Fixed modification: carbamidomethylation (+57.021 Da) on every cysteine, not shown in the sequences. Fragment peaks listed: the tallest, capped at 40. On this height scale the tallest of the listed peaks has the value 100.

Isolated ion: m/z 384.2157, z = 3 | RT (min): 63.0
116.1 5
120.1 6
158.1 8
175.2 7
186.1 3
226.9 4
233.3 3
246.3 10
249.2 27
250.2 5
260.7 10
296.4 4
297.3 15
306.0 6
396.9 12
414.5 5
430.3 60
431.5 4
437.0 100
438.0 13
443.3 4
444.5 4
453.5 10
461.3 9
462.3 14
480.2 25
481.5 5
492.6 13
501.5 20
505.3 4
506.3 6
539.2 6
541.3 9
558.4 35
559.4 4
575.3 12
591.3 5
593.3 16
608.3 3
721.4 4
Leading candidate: EHNVLQAIAR
How sure: 99%
Modified residues: none
Theoretical neutral mass: 1149.6255 Da
Bonds covered: 6 of 9
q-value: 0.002
Protein match: Type I restriction enzyme endonuclease subunit (hsdR, Q6MH63)
Residues: 701-710
Protein's organism: Bdellovibrio bacteriovorus
Order not fixed by the main ion series: E1-V4
Explained peaks:
116.1 5 ?
120.1 6 ?
158.1 8 y1-NH3
175.2 7 y1
186.1 3 ?
226.9 4 ?
233.3 3 ?
246.3 10 y2
249.2 27 b2-H2O
250.2 5 ?
260.7 10 ?
296.4 4 ?
297.3 15 b5++
306.0 6 ?
396.9 12 b7++
414.5 5 ?
430.3 60 y4
431.5 4 y4 isotope
437.0 100 ?
438.0 13 ?
443.3 4 ?
444.5 4 ?
453.5 10 b8++
461.3 9 ?
462.3 14 b4-H2O
480.2 25 b4
481.5 5 ?
492.6 13 ?
501.5 20 ?
505.3 4 ?
506.3 6 ?
539.2 6 ?
541.3 9 y5-NH3
558.4 35 y5
559.4 4 y5 isotope
575.3 12 b5-H2O
591.3 5 ?
593.3 16 b5
608.3 3 ?
721.4 4 b6

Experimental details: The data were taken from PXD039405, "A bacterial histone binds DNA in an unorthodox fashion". Proteolytic enzyme: trypsin. Fragmentation | CID. Fragment tolerance: 0.5 m/z.